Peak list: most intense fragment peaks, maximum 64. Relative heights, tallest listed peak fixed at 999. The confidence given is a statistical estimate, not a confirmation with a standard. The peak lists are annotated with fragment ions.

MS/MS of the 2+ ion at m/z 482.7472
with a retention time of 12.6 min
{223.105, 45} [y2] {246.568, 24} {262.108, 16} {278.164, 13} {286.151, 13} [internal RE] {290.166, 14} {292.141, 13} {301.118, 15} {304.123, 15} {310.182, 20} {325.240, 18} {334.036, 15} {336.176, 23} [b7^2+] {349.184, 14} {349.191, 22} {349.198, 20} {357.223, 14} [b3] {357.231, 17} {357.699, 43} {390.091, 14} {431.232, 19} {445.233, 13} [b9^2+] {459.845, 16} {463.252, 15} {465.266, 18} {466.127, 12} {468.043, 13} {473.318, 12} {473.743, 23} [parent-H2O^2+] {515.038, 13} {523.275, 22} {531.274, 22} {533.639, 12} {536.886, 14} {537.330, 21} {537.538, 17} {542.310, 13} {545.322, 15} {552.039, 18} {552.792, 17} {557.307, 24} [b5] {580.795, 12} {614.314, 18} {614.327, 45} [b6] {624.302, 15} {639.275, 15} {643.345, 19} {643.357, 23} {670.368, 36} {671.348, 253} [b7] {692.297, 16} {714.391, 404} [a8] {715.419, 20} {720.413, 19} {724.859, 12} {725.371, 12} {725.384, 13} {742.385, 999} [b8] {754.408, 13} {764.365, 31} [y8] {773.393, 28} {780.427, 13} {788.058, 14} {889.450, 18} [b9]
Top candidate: SIREAGGAFG
Match confidence: secure
PTMs: none
Elemental formula: C41H65N13O14
Theoretical neutral mass: 963.4774 Da
Precursor error: +2.5 ppm
Organism: Mus musculus
Measured neutral mass: 963.480 Da

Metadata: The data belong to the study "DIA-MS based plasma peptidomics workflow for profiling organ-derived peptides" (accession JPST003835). This one is from Mus musculus. Sample conditions: material: kidney; extract: endogenous peptide extract. Protease treatment was omitted before the peptides were measured. Spectra were acquired on timsTOF HT.